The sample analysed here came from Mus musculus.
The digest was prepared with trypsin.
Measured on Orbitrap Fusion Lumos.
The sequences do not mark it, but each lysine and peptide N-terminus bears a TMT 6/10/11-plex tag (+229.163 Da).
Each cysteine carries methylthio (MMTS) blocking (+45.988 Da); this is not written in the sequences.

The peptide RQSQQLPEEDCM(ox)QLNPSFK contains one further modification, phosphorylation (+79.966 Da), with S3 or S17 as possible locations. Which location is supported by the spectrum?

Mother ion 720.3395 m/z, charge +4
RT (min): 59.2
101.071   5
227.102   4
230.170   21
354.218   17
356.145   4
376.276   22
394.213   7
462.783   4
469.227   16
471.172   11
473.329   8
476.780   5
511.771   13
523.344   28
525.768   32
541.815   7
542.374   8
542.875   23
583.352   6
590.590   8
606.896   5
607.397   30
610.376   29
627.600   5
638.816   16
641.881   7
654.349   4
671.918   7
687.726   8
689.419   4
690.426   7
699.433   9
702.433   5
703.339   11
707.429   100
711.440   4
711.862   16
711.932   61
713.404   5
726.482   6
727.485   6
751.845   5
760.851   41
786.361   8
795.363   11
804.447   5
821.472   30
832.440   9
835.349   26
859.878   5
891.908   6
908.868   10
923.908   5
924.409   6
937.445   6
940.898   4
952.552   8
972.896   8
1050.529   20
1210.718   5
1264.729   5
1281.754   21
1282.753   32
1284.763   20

S3 is the modified position, so the peptide reads RQS(ph)QQLPEEDCM(ox)QLNPSFK. When tested against b6++ at 525.768, y4 at 707.429 and b10++ at 760.851, the placement at S3 holds and the placement at S17 does not.

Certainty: 99%
Fragment ions: 707.429: y4; 760.851: b10++; 525.768: b6++; 821.472: y5; 610.376: y3; 523.344: y2; 835.349: b11++; 376.276: y1; 230.170: cleaved tag; 1050.529: b6; 354.218: y4++; 469.227: b5++; 711.862: b10-H3PO4++; 638.816: b8++; 703.339: b9++; 471.172: int(PEED); 908.868: b12++; 786.361: b11-H3PO4++; 952.552: b6-H3PO4; 972.896: b13++; 924.409: b13-H3PO4++ isotope; 583.352: b3-H3PO4; 937.445: b5; 476.780: b6-H3PO4++; 751.845: b10-H2O++; 101.071: Imm-Q; 923.908: b13-H3PO4++; 804.447: y5-NH3; 859.878: b12-H3PO4++; 654.349: b9-H3PO4++; 227.102: int(PE); 356.145: int(PEE); 689.419: y4-H2O